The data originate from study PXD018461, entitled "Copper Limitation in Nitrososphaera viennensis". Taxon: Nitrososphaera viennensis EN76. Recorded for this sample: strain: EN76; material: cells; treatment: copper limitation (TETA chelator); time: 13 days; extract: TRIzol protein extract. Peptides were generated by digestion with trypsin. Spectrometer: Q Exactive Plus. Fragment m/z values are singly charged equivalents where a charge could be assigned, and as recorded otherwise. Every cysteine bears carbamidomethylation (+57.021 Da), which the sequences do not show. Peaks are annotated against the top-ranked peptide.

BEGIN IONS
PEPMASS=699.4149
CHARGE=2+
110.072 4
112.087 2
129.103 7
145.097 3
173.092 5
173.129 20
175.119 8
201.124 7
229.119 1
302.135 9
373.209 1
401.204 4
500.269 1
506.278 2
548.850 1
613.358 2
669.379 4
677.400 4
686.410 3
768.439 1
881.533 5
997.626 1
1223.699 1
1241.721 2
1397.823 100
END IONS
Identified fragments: 175.119 y(1) +R; 686.410 y(6); 997.626 y(9) +VLV; 548.850 y(10)++ +V; 173.092 b(2) +TA; 302.135 b(3) +E; 401.204 b(4) +V; 500.269 b(5) +V; 613.358 b(6) +L; 1223.699 b(12); 669.379 y(6)-NH3; 881.533 y(8)-NH3; 145.097 a(2); 373.209 a(4); 1397.823 p; 112.087 imm R-NH3
Proposed peptide: TAEVVLVGALNRR, probability 99%
Monoisotopic mass: 1396.8150 Da | Protein match: succinate dehydrogenase (sdhA, A0A060HMQ1) | Organism: Nitrososphaera viennensis | Residues whose order the peaks leave open: T1-A2, G8-R12